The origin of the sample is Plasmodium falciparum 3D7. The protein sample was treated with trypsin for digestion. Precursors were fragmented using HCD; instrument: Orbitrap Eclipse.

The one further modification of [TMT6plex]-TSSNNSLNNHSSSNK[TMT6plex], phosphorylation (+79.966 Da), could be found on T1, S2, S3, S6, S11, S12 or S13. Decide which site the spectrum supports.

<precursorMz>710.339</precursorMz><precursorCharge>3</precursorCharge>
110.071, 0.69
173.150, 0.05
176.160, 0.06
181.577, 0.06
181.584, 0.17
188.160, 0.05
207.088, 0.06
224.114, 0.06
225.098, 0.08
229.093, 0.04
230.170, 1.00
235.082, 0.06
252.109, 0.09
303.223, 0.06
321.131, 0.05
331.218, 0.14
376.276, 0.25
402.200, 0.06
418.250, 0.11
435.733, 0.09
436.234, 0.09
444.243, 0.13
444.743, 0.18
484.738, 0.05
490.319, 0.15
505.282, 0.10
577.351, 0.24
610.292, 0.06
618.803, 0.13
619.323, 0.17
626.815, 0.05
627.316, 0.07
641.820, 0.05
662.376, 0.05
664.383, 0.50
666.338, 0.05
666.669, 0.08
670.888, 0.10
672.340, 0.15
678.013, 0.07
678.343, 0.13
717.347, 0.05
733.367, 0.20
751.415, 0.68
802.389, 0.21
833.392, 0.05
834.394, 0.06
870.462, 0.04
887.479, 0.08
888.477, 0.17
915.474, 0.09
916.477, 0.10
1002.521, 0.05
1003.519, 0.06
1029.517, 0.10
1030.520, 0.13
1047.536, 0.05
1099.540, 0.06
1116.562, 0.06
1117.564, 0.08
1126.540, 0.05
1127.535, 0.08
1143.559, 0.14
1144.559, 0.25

Result: site S6, [TMT6plex]-TSSNNS[Phospho]LNNHSSSNK[TMT6plex]. Putting the modification on S6 matches b3 at 505.282, b4 at 619.323 and b5 at 733.367; putting it on S3 does not. b2 at 418.250, b4 at 619.323 and b5 at 733.367: consistent with S6, not with S2. Supporting ion data: b1 at 331.218, b4 at 619.323 and b5 at 733.367. Fit: S6, not T1.

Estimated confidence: almost certain, 99%
Annotation: 110.071 [imm(H)], 207.088 [internal HS-H2O], 224.114 [internal NH-CO], 225.098 [internal HS], 229.093 [internal NN], 230.170 [whole tag], 252.109 [internal NH], 303.223 [a1], 331.218 [b1], 376.276 [y1], 418.250 [b2], 435.733 [y6-H2O++], 436.234 [y6-H2O++ isotope], 444.743 [y6++], 490.319 [y2], 505.282 [b3], 577.351 [y3], 619.323 [b4], 664.383 [y4], 733.367 [b5], 751.415 [y5], 802.389 [b6-H3PO4], 870.462 [y6-H2O], 888.477 [y6], 915.474 [b7-H3PO4], 916.477 [b7-H3PO4 isotope], 1002.521 [y7], 1003.519 [y7 isotope], 1029.517 [b8-H3PO4], 1099.540 [y8-NH3], 1116.562 [y8], 1117.564 [y8 isotope], 1143.559 [b9-H3PO4]